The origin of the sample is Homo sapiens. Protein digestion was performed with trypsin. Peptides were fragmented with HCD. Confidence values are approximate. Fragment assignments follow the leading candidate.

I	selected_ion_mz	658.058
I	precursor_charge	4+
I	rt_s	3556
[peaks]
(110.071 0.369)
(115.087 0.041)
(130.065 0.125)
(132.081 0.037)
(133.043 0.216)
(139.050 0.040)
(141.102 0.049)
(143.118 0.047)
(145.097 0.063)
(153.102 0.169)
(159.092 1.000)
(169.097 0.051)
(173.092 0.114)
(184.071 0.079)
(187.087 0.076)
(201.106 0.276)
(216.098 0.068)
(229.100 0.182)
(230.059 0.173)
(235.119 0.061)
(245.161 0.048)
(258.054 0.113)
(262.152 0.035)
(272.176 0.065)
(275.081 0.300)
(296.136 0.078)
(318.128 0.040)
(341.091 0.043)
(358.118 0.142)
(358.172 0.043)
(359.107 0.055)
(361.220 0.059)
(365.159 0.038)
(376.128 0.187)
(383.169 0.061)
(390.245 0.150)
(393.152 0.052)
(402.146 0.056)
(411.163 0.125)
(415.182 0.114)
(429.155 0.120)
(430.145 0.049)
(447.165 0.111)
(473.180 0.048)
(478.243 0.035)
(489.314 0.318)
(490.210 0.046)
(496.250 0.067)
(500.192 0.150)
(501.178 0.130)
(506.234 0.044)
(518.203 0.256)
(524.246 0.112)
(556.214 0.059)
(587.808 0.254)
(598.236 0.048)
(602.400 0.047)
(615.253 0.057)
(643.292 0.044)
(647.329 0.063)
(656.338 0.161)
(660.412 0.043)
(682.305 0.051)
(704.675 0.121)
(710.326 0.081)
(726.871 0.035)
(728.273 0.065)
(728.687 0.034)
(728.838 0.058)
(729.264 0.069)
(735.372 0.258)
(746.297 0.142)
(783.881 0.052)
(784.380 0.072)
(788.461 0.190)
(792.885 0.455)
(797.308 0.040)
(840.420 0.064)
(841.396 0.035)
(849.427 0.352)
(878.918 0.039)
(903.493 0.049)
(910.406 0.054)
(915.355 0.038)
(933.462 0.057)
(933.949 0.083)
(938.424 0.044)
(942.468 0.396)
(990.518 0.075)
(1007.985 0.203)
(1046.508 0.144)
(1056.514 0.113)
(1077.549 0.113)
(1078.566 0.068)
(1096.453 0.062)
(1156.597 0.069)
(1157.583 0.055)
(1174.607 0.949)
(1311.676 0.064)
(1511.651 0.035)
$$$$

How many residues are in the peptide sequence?
Residues: 24.

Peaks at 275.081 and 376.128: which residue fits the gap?
The match is threonine (T): gap 101.047, residue mass 101.048.

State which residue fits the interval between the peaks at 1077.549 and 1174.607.
With a residue mass of 97.053, proline (P) matches the gap of 97.058.

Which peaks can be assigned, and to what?
y3 +SRK = 390.245, y4 +V = 489.314, y4 2+ = 245.161, y5 +I = 602.400, y7 +EG = 788.461, y8 +D = 903.493, y9 +S = 990.518, y10 +S = 1077.549, y11 +P = 1174.607, y11 2+ = 587.808, y12 +H = 1311.676, y12 2+ = 656.338, y14 2+ +GT = 735.372, y15 2+ +N(+0.98) = 792.885, y16 2+ +L = 849.427, y17 2+ +W = 942.468, y18 2+ +M = 1007.985, y19 2+ +P = 1056.514, y19 3+ = 704.675, b2 +C(+57.02)N = 275.081, b3 +T = 376.128, b4 +A = 447.165, b5 +A = 518.203, b6 +P = 615.253, b7 +M = 746.297, y11-H2O = 1156.597, y11-NH3 = 1157.583, y12-H2O 2+ = 647.329, y15-H2O 2+ = 783.881, y15-NH3 2+ = 784.380, y16-H2O 2+ = 840.420, y17-H2O 2+ = 933.462, y17-NH3 2+ = 933.949, b2-NH3 = 258.054, b3-H2O = 358.118, b3-NH3 = 359.107, b4-H2O = 429.155, b4-NH3 = 430.145, b5-H2O = 500.192, b5-NH3 = 501.178, b6-NH3 = 598.236, b7-NH3 = 729.264, b8-NH3 = 915.355, a1 = 133.043, a5 = 490.210, AP-CO internal = 141.102, TA-CO internal = 145.097, AP internal = 169.097, TA internal = 173.092, PM-CO internal = 201.106, NT internal = 216.098, PM internal = 229.100, HP internal = 235.119, GTH internal = 296.136, MW internal = 318.128, NTAA internal = 358.172, N(+0.98)GTH internal = 411.163, PMW internal = 415.182, PMWLN(+0.98) internal = 643.292, Imm-H = 110.071, Imm-W = 159.092

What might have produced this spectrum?
C(+57.02)NTAAPMWLN(+0.98)GTHPSSDEGIVSRK (prob. 0.99)

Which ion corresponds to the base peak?
m/z 159.092 is labelled Imm-W, which refers to the immonium ion of tryptophan.